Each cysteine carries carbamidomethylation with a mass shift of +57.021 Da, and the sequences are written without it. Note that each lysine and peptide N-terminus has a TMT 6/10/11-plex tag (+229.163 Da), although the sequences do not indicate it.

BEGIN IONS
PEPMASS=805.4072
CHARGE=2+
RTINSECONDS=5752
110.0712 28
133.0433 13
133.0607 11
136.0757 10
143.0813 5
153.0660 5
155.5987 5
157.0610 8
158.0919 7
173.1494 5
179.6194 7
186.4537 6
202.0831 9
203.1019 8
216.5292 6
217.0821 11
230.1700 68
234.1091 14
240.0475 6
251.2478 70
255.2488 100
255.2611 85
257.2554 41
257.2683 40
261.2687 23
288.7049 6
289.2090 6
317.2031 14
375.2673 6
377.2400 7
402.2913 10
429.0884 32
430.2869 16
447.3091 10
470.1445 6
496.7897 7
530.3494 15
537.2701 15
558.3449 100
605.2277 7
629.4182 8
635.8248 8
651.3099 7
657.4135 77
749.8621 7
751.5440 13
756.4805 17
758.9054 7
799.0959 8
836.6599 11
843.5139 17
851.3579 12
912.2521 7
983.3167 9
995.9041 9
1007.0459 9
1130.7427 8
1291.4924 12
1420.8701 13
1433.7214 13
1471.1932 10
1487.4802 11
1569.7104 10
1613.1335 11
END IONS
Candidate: SLQVVSNASCTTN 0.99
Theoretical neutral mass: 1608.7980 Da
Bond coverage: 8 of 12
Protein match: Glyceraldehyde-3-phosphate dehydrogenase (A0A3Q2G876)
Location: 141-153
Species: Cyprinodon variegatus
Precursor neutral mass: 1608.800 Da
Order not shown by the fragments: N7-T11
Fragment ions: Imm-C(cam) at 133.0433, y1 at 133.0607, y2-NH3 at 217.0821, intact tag at 230.1700, y2 at 234.1091, a1 at 289.2090, b1 at 317.2031, a2 at 402.2913, b2 at 430.2869, a3 at 530.3494, b3 at 558.3449, a4 at 629.4182, b4 at 657.4135, b5 at 756.4805, b6 at 843.5139

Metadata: Origin (species): Cyprinodon variegatus. Experimental condition: run type: fraction series; material: liver; sex: male; TMT mix: 5 ethinyl estradiol 100 ng/L pools and 5 solvent control (DMSO) pools; time: 7 days exposure. Proteins were cut into peptides with trypsin. The instrument in this experiment was LTQ Orbitrap Elite.